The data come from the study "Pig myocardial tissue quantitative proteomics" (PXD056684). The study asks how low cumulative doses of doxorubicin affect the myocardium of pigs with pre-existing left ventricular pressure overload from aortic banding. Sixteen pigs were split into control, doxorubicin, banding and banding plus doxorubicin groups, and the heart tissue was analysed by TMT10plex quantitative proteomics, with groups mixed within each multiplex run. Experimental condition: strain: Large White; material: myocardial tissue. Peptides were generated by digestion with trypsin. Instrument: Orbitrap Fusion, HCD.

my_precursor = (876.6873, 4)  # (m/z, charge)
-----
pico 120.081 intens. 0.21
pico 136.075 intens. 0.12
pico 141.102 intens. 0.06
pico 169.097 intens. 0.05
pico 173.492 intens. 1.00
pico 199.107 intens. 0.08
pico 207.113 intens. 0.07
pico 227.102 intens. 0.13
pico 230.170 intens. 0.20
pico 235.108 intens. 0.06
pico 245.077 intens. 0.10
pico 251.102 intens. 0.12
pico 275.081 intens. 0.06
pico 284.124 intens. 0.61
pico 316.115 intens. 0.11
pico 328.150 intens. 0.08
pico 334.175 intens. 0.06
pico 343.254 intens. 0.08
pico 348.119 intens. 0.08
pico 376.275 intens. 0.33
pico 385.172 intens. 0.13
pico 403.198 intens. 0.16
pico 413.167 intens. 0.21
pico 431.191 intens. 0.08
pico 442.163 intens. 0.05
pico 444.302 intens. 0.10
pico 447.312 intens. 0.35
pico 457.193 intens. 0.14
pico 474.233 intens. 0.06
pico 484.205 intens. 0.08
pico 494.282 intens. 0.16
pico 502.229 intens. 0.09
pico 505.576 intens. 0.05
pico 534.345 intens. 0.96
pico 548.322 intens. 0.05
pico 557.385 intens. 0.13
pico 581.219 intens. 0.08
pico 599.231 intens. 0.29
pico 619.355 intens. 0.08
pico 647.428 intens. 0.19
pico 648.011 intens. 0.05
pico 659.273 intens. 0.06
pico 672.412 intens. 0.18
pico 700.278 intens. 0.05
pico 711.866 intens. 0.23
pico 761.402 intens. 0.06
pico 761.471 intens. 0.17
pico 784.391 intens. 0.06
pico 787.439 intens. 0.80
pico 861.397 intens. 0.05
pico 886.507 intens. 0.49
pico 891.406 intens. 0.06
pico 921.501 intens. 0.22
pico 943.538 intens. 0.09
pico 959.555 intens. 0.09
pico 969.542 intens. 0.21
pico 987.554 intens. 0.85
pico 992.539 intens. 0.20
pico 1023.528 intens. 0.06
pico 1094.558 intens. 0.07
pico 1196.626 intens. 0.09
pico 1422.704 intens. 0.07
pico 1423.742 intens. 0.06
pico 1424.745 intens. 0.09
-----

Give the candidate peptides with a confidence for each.
#1 (+229.16)-LTIDDVTPADEADYSFVPEGFAC(+57.02)NLSAK(+229.16) (99%)

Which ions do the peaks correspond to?
120.081 imm. F | 136.075 imm. Y | 141.102 int(PA-CO) | 169.097 int(PA) | 199.107 int(TP) | 207.113 int(SF-CO) | 227.102 int(PE) | 230.170 cleaved tag | 235.108 int(SF) | 245.077 int(DE) | 251.102 int(YS) | 275.081 int(C(+57.02)N) | 284.124 int(PAD) | 316.115 int(ADE) | 334.175 int(SFV) | 343.254 b1 | 376.275 y1 | 385.172 int(TPAD) | 413.167 int(PADE) | 431.191 int(PEGF) | 444.302 b2 | 447.312 y2 | 484.205 int(PADEA) | 502.229 int(PEGFA) | 534.345 y3 | 557.385 b3 | 599.231 int(PADEAD) | 647.428 y4 | 672.412 b4 | 711.866 y11^2 | 761.402 y12^2 | 761.471 y5 | 787.439 b5 | 886.507 b6 | 921.501 y6 | 959.555 a7 | 969.542 b7-H2O | 987.554 b7 | 992.539 y7 | 1196.626 y9

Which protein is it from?
Myosin-binding protein C, cardiac-type (A0A8D1JYK6), residues 756 to 783; it is shared, with other genes numbering 28.

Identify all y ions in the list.
y1, y2, y3, y4, y5, y6, y7, y9, y11 and y12.

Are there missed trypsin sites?
No missed cleavages.